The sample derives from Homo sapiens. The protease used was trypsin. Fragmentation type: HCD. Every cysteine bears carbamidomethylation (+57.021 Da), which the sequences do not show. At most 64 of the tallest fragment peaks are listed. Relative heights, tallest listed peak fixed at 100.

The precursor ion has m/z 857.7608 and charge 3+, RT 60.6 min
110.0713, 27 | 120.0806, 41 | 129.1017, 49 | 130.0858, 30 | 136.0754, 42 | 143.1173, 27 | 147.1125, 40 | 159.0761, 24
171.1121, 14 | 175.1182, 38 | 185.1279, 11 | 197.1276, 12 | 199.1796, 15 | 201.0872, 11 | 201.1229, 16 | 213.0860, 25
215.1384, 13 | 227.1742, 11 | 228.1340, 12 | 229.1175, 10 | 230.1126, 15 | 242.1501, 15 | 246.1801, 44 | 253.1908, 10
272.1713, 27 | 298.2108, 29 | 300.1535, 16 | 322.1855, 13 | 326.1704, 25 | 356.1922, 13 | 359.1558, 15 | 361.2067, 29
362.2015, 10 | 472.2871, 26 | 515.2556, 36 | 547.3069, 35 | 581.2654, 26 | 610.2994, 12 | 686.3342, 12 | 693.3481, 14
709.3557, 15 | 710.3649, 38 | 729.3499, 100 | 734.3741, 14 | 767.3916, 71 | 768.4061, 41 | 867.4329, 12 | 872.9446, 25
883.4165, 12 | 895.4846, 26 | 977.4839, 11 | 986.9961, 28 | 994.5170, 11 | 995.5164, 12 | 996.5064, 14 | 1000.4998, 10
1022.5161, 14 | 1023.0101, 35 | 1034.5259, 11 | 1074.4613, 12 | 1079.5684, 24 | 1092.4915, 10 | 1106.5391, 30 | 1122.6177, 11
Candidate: TGAEVDITGM[Oxidation]TMLLQNLGYSVDVK
P(correct): 0.75
Other possibilities: TGAEVDITGMTM[Oxidation]LLQNLGYSVDVK (prob. 0.20)
These differ only in where the modification sits.
Source protein: Caspase-1 (CASP1, P29466)
Residues: 180-203
Taxon: Homo sapiens
Precursor neutral mass: 2570.261 Da
Matched peaks, assuming the first: y1-H2O = 129.1017, y1-NH3 = 130.0858, imm Y = 136.0754, y1 = 147.1125, b2 = 159.0761, b3 = 230.1126, y2 = 246.1801, int(AEV) = 300.1535, int(LQN) = 356.1922, b4 = 359.1558, y3 = 361.2067, y5 = 547.3069, b7 = 686.3342, y6-NH3 = 693.3481, y6 = 710.3649, y7 = 767.3916, y9-NH3 = 977.4839, y9 = 994.5170, y9+i = 995.5164, b11 = 1092.4915